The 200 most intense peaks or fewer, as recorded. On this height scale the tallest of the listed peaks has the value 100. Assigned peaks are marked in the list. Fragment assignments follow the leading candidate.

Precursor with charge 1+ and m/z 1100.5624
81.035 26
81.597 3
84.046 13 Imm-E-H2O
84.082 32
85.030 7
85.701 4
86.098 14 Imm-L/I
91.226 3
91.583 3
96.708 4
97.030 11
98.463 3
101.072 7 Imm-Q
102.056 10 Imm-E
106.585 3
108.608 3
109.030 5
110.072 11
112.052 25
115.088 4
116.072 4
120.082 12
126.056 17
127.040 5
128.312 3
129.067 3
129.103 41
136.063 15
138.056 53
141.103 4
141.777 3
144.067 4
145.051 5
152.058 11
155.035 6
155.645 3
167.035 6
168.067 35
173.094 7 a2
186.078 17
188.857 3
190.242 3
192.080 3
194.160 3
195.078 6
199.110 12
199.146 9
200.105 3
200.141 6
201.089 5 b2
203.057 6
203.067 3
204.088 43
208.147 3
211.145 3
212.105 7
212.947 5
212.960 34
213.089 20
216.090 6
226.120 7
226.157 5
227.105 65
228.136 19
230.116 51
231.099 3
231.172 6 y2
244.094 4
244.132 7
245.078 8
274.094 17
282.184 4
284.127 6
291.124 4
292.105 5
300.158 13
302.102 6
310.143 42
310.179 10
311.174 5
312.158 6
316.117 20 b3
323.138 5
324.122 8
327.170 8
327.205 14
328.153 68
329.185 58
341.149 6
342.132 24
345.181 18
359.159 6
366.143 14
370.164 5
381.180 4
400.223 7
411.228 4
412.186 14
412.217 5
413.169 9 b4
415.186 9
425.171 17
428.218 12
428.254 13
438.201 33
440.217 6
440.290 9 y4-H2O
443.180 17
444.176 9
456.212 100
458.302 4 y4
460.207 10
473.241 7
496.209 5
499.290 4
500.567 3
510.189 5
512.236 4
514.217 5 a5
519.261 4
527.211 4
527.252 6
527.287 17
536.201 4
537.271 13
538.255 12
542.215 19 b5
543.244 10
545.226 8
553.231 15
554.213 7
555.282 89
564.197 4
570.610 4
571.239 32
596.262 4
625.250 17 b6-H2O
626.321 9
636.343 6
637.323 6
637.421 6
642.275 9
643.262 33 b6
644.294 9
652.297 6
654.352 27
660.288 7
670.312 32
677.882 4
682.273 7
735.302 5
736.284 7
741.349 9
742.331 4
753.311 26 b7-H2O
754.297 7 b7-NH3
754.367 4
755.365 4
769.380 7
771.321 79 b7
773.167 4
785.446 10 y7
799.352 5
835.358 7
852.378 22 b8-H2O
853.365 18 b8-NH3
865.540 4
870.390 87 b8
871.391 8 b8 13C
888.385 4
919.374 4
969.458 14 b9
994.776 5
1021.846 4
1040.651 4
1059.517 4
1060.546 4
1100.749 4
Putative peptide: AEDPETQVVL - 99%
Monoisotopic mass: 1099.5397 Da; Intensity explained: 20%

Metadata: Source organism: Homo sapiens. Sample details: strain: HAP1; material: cultured cells; extract: HLA class I immunopeptides (W6/32 immunoprecipitation). Note that the peptides were measured with no protease digestion. For these measurements the instrument was Q Exactive HF and fragmentation was done by HCD.